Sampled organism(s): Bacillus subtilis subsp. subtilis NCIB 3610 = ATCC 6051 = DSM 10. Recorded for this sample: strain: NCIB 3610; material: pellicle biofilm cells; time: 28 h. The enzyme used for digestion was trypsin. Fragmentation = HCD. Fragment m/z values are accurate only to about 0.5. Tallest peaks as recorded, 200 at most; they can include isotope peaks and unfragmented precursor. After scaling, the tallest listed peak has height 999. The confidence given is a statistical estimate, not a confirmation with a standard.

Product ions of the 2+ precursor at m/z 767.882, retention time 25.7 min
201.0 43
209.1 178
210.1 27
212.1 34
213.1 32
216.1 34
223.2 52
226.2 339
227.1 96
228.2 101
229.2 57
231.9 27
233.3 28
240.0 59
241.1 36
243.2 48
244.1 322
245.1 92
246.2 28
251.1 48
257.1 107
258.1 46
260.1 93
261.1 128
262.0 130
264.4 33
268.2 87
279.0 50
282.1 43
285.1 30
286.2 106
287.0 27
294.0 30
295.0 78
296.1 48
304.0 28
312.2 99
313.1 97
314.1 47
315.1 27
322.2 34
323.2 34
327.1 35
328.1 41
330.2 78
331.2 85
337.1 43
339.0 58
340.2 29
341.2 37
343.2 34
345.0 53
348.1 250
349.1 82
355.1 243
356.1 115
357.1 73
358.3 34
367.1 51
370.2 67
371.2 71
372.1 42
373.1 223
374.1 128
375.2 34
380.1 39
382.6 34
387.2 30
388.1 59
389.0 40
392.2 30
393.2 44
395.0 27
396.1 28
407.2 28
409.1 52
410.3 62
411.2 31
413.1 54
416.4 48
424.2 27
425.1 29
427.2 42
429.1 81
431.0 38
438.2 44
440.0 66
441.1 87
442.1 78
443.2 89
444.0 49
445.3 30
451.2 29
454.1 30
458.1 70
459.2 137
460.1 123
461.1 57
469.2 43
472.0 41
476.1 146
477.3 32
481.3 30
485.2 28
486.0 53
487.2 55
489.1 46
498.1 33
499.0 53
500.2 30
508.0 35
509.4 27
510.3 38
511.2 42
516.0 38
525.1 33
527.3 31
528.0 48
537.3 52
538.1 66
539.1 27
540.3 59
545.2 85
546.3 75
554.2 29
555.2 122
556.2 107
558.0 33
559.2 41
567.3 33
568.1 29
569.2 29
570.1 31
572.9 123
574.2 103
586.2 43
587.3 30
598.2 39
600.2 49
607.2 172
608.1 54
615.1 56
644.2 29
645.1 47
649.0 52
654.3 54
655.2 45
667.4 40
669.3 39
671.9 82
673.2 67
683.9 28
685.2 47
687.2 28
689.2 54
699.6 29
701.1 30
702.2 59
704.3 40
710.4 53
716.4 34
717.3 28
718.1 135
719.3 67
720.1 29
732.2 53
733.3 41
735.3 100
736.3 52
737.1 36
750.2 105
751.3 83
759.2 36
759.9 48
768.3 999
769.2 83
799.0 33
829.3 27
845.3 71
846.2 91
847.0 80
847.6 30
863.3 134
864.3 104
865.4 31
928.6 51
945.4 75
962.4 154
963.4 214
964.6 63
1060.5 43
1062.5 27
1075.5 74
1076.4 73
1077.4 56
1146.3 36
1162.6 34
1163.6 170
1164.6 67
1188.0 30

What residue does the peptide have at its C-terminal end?
That is lysine (K).

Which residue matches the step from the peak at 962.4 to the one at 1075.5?
The match is leucine or isoleucine (L/I): gap 113.1, residue mass 113.1.

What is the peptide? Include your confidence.
* DKESIVQQMQSNK, probability 0.99

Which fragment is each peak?
261.1: y2 +NK | 348.1: y3 +S | 476.1: y4 +Q | 607.2: y5 +M | 735.3: y6 +Q | 863.3: y7 +Q | 962.4: y8 +V | 1075.5: y9 +I | 1162.6: y10 +S | 244.1: b2 +DK | 373.1: b3 +E | 226.2: b2-H2O | 355.1: b3-H2O | 443.2: b4-NH3 | 555.2: b5-H2O | 654.3: b6-H2O | 216.1: a2 | 545.2: a5 | 608.1: y5 isotope | 736.3: y6 isotope

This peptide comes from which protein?
UDP-N-acetylenolpyruvoylglucosamine reductase (murB, P18579), residues 197 to 209.